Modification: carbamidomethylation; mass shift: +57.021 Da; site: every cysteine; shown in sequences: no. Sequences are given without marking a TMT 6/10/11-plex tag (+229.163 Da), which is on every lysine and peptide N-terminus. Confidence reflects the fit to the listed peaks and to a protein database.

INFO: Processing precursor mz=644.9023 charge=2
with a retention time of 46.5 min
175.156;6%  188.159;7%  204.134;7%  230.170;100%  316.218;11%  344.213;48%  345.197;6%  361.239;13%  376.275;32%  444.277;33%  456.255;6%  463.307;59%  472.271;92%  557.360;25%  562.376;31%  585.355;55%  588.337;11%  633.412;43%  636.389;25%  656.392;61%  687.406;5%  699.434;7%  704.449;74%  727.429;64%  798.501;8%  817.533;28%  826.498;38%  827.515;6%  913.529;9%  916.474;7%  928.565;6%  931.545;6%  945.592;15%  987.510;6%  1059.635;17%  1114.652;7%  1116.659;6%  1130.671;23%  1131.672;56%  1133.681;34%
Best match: NQIAAVSK
ID confidence: 99%
Calculated monoisotopic mass: 1287.7916 Da
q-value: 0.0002
Source protein: Trifunctional enzyme subunit alpha, mitochondrial (Hadha, Q8BMS1)
Observed mass: 1287.790 Da
Peak assignments: y1 376.275, y2 463.307, y3 562.376, y4 633.412, y5 704.449, y6 817.533, y7 945.592, b1 344.213, b2 472.271, b3 585.355, b4 656.392, b5 727.429, b6 826.498, b7 913.529, y7-NH3 928.565, a1 316.218, a2 444.277, a3 557.360, a5 699.434, a6 798.501, precursor-NH3++ 636.389, tag ion 230.170

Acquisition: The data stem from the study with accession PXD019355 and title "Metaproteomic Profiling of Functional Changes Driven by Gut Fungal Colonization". Organism: Mus musculus. Proteolytic enzyme: trypsin. MS instrument: Orbitrap Fusion Lumos | fragmentation: HCD.